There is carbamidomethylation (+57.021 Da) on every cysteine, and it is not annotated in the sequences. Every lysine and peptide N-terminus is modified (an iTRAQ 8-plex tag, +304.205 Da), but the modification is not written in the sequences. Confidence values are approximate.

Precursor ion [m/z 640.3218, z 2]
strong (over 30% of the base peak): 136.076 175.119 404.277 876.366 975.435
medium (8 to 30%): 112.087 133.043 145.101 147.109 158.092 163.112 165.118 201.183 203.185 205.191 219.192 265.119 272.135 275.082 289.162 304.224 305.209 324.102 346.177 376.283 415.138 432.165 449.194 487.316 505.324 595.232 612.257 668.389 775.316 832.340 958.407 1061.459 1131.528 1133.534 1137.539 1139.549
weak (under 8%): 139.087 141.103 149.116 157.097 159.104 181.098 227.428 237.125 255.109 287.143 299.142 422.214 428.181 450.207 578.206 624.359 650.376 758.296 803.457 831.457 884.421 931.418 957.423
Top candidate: VTYYCNR
Assignment confidence: 99%
Close rivals: -
Monoisotopic mass: 1278.6334 Da | Precursor mass error: -3.4 ppm | Matched intensity: 54% | Cleavages seen: 6 of 6 | Neutral mass: 1278.629 Da
Assignments: 136.076 = Imm-Y, 876.366 = y6, 175.119 = y1, 404.277 = b1, 775.316 = y5, 612.257 = y4, 432.165 = y3-NH3, 272.135 = y2-NH3, 133.043 = Imm-C(cam), 449.194 = y3, 112.087 = Imm-R-NH3, 289.162 = y2, 265.119 = int TY, 487.316 = b2-H2O, 668.389 = b3, 158.092 = y1-NH3, 595.232 = y4-NH3, 376.283 = a1, 505.324 = b2, 324.102 = int YC, 275.082 = int CN, 237.125 = int TY-CO, 650.376 = b3-H2O, 831.457 = b4, 803.457 = a4, 428.181 = int TYY, 758.296 = y5-NH3

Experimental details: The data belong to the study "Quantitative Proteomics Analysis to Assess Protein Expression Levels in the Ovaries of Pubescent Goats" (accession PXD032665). Organism(s): Capra hircus. Sample details: strain: Anhui white goat; material: ovary; itraq mix: prepubertal and pubertal ovaries. Digested with trypsin. Acquired on Q Exactive HF.